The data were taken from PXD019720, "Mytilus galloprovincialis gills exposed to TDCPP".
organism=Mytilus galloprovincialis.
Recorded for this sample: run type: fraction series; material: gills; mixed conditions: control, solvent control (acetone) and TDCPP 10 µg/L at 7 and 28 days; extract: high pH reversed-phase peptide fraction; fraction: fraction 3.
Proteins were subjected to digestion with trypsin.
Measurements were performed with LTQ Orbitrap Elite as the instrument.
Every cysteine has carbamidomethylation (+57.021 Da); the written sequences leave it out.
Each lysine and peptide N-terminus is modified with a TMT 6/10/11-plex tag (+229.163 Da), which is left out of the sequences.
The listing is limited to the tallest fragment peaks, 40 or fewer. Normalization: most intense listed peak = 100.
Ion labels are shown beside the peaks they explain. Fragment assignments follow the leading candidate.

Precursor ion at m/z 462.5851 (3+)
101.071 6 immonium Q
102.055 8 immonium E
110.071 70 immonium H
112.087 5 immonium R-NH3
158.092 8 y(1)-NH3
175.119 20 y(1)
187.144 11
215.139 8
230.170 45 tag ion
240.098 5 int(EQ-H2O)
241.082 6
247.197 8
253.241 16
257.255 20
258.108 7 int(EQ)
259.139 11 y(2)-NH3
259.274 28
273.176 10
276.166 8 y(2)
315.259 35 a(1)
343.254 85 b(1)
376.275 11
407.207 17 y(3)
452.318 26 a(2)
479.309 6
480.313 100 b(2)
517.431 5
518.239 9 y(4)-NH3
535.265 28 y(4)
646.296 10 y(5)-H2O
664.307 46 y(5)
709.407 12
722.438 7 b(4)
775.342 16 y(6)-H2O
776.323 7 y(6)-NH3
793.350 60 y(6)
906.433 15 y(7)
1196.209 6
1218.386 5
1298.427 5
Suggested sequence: LHLEEQMTR
How sure: 0.99
Modified residues: only the fixed ones | Formula: C56[13C]4H101N16[15N]O18S | Calculated mass: 1384.7336 Da | Error: -0.1 ppm | Bond coverage: 8 of 8 | Measured neutral mass: 1384.733 Da | Order not shown by the fragments: none